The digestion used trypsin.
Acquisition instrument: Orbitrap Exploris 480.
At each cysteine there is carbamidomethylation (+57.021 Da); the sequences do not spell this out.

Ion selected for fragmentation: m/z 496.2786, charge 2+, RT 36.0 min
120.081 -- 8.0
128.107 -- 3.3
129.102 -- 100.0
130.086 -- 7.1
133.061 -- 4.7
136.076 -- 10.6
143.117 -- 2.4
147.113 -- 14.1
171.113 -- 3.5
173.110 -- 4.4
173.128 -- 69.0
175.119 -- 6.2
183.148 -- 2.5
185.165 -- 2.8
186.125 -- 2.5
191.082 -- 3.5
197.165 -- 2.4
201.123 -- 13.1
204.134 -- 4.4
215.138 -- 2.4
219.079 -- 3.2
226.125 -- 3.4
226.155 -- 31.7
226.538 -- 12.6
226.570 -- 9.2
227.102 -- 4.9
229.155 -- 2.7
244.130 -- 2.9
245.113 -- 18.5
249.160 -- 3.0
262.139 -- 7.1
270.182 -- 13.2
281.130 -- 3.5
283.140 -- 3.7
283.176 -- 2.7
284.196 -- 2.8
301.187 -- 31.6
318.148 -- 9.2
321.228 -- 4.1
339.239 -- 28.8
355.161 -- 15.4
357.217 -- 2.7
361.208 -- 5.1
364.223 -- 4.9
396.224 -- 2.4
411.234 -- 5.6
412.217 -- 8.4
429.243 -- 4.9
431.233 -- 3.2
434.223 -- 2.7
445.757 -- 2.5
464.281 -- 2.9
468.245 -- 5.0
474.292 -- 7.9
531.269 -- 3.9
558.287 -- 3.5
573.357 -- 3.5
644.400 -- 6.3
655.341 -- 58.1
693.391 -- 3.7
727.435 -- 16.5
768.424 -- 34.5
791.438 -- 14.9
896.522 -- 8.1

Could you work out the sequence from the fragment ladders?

For the precursor at m/z 496.2786 in charge state 2+, the neutral mass is 990.543 Da.

y-ion series, C-terminus onward, starting at 19.018 (water plus a proton):
y1 147.113: +128.095 = K
y2 262.139: +115.026 = D
y3 361.208: +99.069 = V
y4 474.292: +113.084 = L/I
y5 573.357: +99.065 = V
y6 644.400: +71.043 = A
y7 791.438: +147.038 = M(+15.99)
Between the last y ion and the whole peptide (MH+): 200.11 = possibly L/I + S, or T + V (order not shown)

Putting the steps together: {200.11}M(+15.99)AVLVDK. This is not a full sequence. Leu and Ile weigh the same, so both are written L.

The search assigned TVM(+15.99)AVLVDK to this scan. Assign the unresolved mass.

200.11 = TV (calculated 200.116)
The peptide's calculated mass is 990.542 Da.

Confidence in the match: confident, 99%
Interpreted peaks:
147.113: y1 +K
262.139: y2 +D
361.208: y3 +V
474.292: y4 +L
573.357: y5 +V
644.400: y6 +A
791.438: y7 +M(+15.99)
396.224: y7^2
445.757: y8^2 +V
201.123: b2 +TV
129.102: y1-H2O
130.086: y1-NH3
244.130: y2-H2O
245.113: y2-NH3
727.435: y7-CH4SO
364.223: y7-CH4SO^2
173.128: a2
464.281: precursor-CH4SO^2
284.196: internal AVL
318.148: internal VM(+15.99)A
431.233: internal M(+15.99)AVL